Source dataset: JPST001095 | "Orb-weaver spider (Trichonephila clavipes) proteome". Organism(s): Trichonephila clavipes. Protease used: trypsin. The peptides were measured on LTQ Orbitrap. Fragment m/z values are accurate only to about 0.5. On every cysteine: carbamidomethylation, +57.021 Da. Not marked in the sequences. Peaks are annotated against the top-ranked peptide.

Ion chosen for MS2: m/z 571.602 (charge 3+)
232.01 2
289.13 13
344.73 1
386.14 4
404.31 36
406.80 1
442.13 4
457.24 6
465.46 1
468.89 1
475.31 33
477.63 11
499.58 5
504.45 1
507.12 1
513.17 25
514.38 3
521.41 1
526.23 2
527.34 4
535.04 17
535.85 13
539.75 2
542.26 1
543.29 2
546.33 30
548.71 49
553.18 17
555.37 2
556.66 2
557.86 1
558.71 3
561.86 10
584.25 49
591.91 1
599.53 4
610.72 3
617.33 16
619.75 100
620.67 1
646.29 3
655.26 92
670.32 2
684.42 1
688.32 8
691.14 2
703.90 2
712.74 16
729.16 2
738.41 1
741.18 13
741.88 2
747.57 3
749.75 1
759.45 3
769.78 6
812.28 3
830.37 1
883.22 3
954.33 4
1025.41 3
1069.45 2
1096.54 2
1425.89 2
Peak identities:
  619.75 b17 2+
  655.26 b18 2+
  584.25 b16 2+
  548.71 b15 2+
  404.31 y4
  475.31 y5
  546.33 y6
  513.17 b14 2+ or y13-H2O 2+
  617.33 y7
  712.74 b19 2+
  741.18 b10 or b20 2+
  289.13 y3
  477.63 b13 2+
  688.32 y8
  769.78 b21 2+
  954.33 b13
  386.14 y4-H2O
  883.22 b12
  1025.41 b14
  812.28 b11
  759.45 y9
  610.72 b17-H2O 2+
  646.29 b18-H2O 2+
  539.75 b15-H2O 2+
  1096.54 b15
  232.01 y2
Possible identities:
1) GPGGESGGAAAAAAAAAADGGR [90%]
2) GRGPGGDSGAAAAAAAADGGR [10%]
Mods: none
Theoretical neutral mass: 1711.7874 Da
Intensity explained: 81%
Precursor neutral mass: 1711.784 Da